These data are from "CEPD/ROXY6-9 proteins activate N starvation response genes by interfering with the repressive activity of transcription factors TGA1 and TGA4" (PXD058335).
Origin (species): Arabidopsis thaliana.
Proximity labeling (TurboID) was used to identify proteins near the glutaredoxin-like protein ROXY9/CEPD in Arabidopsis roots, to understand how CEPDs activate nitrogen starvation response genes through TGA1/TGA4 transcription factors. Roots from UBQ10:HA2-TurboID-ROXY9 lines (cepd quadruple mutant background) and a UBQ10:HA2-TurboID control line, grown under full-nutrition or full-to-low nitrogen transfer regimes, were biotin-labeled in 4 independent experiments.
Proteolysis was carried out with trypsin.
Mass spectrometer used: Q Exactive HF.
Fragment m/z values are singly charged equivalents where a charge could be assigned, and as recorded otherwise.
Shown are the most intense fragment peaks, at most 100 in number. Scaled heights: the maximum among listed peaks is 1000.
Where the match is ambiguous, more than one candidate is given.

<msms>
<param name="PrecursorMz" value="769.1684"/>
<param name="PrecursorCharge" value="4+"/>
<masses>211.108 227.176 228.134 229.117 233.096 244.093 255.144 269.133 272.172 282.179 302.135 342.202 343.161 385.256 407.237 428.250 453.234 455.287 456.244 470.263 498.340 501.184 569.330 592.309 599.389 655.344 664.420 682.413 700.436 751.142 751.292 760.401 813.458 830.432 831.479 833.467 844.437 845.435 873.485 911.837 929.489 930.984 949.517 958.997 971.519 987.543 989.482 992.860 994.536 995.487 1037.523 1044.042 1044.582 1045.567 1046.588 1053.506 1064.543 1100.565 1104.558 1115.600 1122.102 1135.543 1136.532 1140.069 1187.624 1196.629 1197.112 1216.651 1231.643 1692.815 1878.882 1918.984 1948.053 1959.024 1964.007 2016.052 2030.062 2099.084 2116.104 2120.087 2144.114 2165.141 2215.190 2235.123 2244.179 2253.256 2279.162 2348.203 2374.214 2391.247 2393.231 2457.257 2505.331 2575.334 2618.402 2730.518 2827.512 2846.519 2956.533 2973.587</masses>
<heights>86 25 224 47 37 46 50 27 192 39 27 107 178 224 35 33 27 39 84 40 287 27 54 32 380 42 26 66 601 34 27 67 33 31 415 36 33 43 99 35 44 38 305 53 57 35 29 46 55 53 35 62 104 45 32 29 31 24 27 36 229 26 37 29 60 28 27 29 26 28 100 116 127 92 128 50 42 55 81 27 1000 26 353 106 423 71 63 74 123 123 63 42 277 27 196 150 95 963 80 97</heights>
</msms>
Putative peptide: VQDLLLLDVTPLSLGLETAGGVMTTLIPR and a calcium ion in place of two protons (+37.947 Da), position not fixed by the fragments [0.90]
From protein: Heat shock 70 kDa protein 1 (HSP70-1, P22953)
Precursor neutral mass: 3072.644 Da
Interpreted peaks: 211.108: b2-NH3 | 227.176: internal-LL | 228.134: b2 | 229.117: internal-DL | 233.096: internal-MT | 244.093: internal-QD | 255.144: y2-NH3 | 272.172: y2 | 342.202: internal-DLL | 343.161: b3 | 385.256: y3 | 407.237: y7-H2O²⁺ | 428.250: a4 | 455.287: internal-DLLL | 456.244: b4 | 470.263: internal-QDLL | 498.340: y4 | 569.330: b5 | 599.389: y5 | 682.413: b6 | 700.436: y6 | 813.458: y7-H2O | 831.479: y7 | 1044.582: y10 | 1187.624: y23-H2O²⁺ | 1196.629: y23²⁺ | 1959.024: b18 | 1964.007: y19 | 2030.062: b19 | 2144.114: b21 | 2279.162: y22 | 2374.214: b23 | 2457.257: b24-H2O | 2505.331: y24 | 2618.402: y25 | 2846.519: y27